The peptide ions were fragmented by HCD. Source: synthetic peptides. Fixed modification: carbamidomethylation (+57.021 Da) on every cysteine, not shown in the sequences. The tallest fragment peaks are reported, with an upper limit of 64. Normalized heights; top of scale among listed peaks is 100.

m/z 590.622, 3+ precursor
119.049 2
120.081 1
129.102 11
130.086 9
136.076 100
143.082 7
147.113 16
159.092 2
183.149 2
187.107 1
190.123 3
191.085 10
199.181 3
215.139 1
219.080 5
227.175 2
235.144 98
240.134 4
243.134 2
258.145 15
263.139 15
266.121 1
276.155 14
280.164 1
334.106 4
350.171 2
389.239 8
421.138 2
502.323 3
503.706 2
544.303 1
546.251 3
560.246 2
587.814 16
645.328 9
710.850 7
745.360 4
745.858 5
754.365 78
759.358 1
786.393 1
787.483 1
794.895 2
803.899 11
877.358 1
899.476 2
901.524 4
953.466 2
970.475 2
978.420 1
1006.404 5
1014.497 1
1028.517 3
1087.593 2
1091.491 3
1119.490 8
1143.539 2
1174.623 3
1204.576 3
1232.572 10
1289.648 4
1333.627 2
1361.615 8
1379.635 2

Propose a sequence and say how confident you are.
YVSMDSWNRELLEK
ID confidence: 99%

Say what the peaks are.
y1 +K at 147.11, y2 +E at 276.16, y3 +L at 389.24, y4 +L at 502.32, y8 at 1087.59, y8²⁺ at 544.30, y9 +S at 1174.62, y9²⁺ at 587.81, y10 +D at 1289.65, y10²⁺ at 645.33, y11²⁺ +M at 710.85, y12²⁺ +S at 754.37, y13²⁺ +V at 803.90, b2 +YV at 263.14, b3 +S at 350.17, y1-H2O at 129.10, y1-NH3 at 130.09, y2-H2O at 258.15, y12-H2O²⁺ at 745.36, y12-NH3²⁺ at 745.86, y13-H2O²⁺ at 794.90, a2 at 235.14, VS internal at 187.11, SM-CO internal at 191.09, LL-CO internal at 199.18, EL-CO internal at 215.14, SM internal at 219.08, LL internal at 227.18, EL internal at 243.13, SMD internal at 334.11, SMDS internal at 421.14, imm. Y at 136.08, imm. W at 159.09